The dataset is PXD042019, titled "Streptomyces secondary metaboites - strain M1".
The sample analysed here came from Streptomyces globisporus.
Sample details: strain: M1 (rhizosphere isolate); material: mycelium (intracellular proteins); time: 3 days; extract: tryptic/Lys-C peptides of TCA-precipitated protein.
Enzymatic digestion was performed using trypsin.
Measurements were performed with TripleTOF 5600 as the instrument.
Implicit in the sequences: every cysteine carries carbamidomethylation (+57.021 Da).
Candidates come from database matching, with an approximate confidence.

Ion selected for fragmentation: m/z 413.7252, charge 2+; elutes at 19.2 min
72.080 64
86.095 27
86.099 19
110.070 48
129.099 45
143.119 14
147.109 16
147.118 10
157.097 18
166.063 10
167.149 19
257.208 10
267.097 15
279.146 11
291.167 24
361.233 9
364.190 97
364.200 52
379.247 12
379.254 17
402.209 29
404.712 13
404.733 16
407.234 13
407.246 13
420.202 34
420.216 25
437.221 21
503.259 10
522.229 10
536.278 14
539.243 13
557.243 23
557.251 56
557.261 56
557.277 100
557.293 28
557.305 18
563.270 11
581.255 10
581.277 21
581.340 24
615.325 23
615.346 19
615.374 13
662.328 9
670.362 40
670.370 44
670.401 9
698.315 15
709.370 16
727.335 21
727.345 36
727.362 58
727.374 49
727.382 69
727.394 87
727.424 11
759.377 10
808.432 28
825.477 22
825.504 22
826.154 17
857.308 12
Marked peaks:
- y3 +GSK, 291.167
- y4 +E, 420.202
- y5 +H, 557.261
- y6 +L, 670.362
- y7 +G, 727.374
- y7++, 364.190
- b2 +VG, 157.097
- b4 +LH, 407.246
- b5 +E, 536.278
- y7-H2O, 709.370
- b7-H2O, 662.328
- a4, 379.247
- p-H2O++, 404.712
- Imm-V, 72.080
- Imm-L/I, 86.095
- Imm-H, 110.070
Possible sequences:
#1 VGLHEGSK: high, 98%
Mods: none
Molecular formula: C35H59N11O12
Monoisotopic mass: 825.4345 Da
Precursor mass error: +1.7 ppm
Explained intensity: 31%
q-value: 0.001
Source protein: Ketol-acid reductoisomerase (NADP(+)) (ilvC, A0A423UYU1)
Species: Streptomyces globisporus